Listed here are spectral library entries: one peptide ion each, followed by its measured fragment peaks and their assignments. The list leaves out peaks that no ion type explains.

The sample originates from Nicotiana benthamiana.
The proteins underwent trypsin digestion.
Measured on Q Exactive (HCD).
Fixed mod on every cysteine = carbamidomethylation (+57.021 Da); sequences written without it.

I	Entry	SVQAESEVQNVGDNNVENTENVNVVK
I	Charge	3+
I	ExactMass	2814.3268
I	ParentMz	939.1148
159.1120 [38] "a2"
186.1232 [10] "internal NV-28"
187.1072 [23] "b2"
200.1021 [11] "internal QA"
214.1179 [11] "internal NV"
228.1338 [12] "internal VQ"
246.1800 [25] "y2"
315.1645 [38] "b3"
329.1464 [16] "internal QAE"
342.1777 [7] "internal VQN"
386.2030 [23] "b4"
401.1417 [11] "internal GDNN"
459.2906 [44] "y4"
497.2362 [13] "b5-18"
515.2451 [15] "b5"
558.3586 [9] "y5"
584.2663 [9] "b6-18"
672.4036 [23] "y6"
713.3083 [20] "b7-18"
731.3247 [13] "b7"
801.4410 [24] "y7"
812.3805 [15] "b8-18"
813.3712 [6] "b8-17"
830.3929 [11] "b8"
863.9042 [7] "y16-17(2+)"
902.4955 [23] "y8"
984.9781 [7] "y18-17(2+)"
999.5060 [10] "y9-17"
1016.5340 [45] "y9"
1072.4971 [8] "b10"
1127.5662 [16] "y10-18"
1128.5510 [23] "y10-17"
1145.5767 [100] "y10"
1154.5399 [12] "b11-17"
1171.5454 [24] "b11"
1244.6343 [23] "y11"
1358.6726 [11] "y12"
1627.7563 [14] "y15-17"
1644.7581 [27] "y15"
Conf.: 0.99